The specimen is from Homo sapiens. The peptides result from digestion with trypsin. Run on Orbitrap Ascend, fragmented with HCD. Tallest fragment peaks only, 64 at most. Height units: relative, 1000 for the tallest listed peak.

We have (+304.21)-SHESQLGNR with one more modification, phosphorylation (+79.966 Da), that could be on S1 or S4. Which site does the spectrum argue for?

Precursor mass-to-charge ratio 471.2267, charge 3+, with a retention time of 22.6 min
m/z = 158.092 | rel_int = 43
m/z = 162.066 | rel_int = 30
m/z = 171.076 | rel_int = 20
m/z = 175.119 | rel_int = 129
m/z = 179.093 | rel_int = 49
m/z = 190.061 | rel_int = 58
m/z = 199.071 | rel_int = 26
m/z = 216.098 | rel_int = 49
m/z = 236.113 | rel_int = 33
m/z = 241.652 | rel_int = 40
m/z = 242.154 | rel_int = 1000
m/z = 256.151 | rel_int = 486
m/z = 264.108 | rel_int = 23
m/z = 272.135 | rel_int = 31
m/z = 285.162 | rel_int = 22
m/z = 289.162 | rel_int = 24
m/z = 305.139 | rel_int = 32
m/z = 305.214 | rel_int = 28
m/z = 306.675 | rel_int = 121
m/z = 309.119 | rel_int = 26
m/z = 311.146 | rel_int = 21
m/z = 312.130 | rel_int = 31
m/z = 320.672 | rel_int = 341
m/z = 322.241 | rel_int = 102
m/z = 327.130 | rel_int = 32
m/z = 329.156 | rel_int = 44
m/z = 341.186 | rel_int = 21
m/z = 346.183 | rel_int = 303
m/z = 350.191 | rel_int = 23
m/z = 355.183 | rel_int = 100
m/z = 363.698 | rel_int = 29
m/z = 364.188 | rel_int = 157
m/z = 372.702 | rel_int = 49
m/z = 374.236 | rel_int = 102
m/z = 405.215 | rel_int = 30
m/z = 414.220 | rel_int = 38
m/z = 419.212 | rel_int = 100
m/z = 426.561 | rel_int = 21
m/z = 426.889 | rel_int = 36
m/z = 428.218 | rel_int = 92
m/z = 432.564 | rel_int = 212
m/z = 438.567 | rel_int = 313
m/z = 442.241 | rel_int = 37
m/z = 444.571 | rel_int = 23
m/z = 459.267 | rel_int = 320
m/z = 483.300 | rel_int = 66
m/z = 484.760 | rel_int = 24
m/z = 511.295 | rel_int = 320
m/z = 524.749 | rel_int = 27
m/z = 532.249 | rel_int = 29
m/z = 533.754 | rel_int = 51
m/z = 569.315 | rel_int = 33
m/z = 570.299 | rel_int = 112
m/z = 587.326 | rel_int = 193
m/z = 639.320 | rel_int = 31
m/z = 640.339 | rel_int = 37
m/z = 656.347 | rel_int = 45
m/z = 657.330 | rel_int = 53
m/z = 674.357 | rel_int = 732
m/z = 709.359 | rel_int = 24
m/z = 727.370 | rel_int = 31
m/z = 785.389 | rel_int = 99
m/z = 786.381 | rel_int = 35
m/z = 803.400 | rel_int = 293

S1 is the site: (+304.21)-S(+79.97)HESQLGNR. The fragment evidence, b2^2 at 305.139, y6 at 674.357 and y7 at 803.400, agrees with S1 but not with S4.

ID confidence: 0.99
What each peak is:
175.119	y1
289.162	y2
346.183	y3
459.267	y4
587.326	y5
674.357	y6
803.400	y7
305.139	b2^2
158.092	y1-17
272.135	y2-17
329.156	y3-17
442.241	y4-17
570.299	y5-17
656.347	y6-18
657.330	y6-17
785.389	y7-18
786.381	y7-17
511.295	b2-98
256.151	b2-98^2
640.339	b3-98
320.672	b3-98^2
727.370	b4-98
364.188	b4-98^2
428.218	b5-98^2
484.760	b6-98^2
438.567	parent-98^3
216.098	internal-SQ
305.214	tag ion